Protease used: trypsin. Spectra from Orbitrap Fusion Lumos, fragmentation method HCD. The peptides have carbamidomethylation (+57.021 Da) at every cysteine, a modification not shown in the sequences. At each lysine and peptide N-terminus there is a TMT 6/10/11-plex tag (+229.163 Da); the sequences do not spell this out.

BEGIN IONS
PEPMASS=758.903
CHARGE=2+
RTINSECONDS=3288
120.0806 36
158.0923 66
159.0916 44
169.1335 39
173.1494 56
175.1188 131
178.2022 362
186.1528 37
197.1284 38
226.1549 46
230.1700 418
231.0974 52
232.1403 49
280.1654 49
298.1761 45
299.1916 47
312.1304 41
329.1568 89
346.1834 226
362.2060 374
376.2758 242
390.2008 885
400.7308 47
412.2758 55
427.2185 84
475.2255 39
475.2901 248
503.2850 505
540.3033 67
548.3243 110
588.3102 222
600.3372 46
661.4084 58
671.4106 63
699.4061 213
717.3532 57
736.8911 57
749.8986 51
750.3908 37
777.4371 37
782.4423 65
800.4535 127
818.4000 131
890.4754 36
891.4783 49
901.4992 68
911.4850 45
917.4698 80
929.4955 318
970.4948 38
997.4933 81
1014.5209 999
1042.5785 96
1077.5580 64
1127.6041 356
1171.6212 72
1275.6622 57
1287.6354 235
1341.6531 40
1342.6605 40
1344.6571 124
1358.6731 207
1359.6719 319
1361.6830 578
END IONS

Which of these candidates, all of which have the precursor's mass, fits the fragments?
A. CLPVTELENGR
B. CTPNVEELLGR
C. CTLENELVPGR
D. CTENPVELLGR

The answer is A. Matched b and y fragment ions: 18 for A, 6 for B, 4 for C and 4 for D.

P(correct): 99%
Ion assignments: 175.1188 [y1] | 232.1403 [y2] | 346.1834 [y3] | 475.2255 [y4] | 588.3102 [y5] | 717.3532 [y6] | 818.4000 [y7] | 917.4698 [y8] | 1014.5209 [y9] | 1127.6041 [y10] | 390.2008 [b1] | 503.2850 [b2] | 600.3372 [b3] | 699.4061 [b4] | 800.4535 [b5] | 929.4955 [b6] | 1042.5785 [b7] | 1171.6212 [b8] | 158.0923 [y1-NH3] | 329.1568 [y3-NH3] | 997.4933 [y9-NH3] | 782.4423 [b5-H2O] | 911.4850 [b6-H2O] | 362.2060 [a1] | 475.2901 [a2] | 671.4106 [a4] | 901.4992 [a6] | 749.8986 [precursor-H2O++] | 750.3908 [precursor-NH3++] | 169.1335 [internal-PV-CO] | 197.1284 [internal-PV] | 231.0974 [internal-TE] | 280.1654 [internal-PVT-H2O] | 298.1761 [internal-PVT] | 427.2185 [internal-PVTE] | 540.3033 [internal-PVTEL] | 230.1700 [intact tag]